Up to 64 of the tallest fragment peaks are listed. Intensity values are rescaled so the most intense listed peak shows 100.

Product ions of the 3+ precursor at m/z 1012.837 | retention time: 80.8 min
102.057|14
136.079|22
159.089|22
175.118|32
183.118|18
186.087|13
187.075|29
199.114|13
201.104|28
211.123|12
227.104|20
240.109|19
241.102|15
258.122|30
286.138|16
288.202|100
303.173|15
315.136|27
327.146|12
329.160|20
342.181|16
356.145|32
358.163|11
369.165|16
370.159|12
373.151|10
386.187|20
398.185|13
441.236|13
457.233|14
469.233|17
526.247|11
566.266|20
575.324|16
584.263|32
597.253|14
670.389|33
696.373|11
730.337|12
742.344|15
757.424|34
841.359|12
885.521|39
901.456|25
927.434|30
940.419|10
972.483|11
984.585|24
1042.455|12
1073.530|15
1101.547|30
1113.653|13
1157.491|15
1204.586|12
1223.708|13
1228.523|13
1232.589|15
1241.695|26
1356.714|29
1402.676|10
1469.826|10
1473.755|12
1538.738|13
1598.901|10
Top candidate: EVGEQAWAMPLPEELDEQVKSPVADLR (high, 90%)
PTMs: none
Intensity explained: 38%
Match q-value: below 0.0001
Source protein: Probable cytosol aminopeptidase (pepA, Q8NNJ4)
Stretches of unproven order: E1-G3, E4-L15, E17-Q18, V23-D25
Annotation:
159.089  imm W
175.118  y1
286.138  b3
288.202  y2
329.160  AWA internal
356.145  PEE internal
358.163  ELD internal
457.233  y4-NH3
469.233  LPEE internal
597.253  b6-NH3
670.389  y6
757.424  y7
885.521  y8
984.585  y9
1232.589  b22(2+)
1241.695  y11
1356.714  y12
Probably co-isolated: VRFTAPGGDAEMLGVYFADDGQYFEQR/3 at m/z 1013.80, with b9 901.456, y7 927.434, y8 1042.455, y9 1157.491, y10 1228.523, b14 1402.676

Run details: Sampled organism(s): Corynebacterium glutamicum ATCC 13032. Cells disrupted by bead beating; soluble proteins digested in solution with trypsin; ultrafiltered through a 10 kDa filter; nanoLC-MS/MS shotgun (DDA) and SWATH-MS on a TripleTOF 6600. Sample conditions: strain: ATCC 13032; genotype: wild type; material: cells; medium: glucose minimal medium; time: late exponential phase; treatment: regular iron; dose: 36 µM iron. Digested with trypsin. Spectra were acquired on TripleTOF 6600.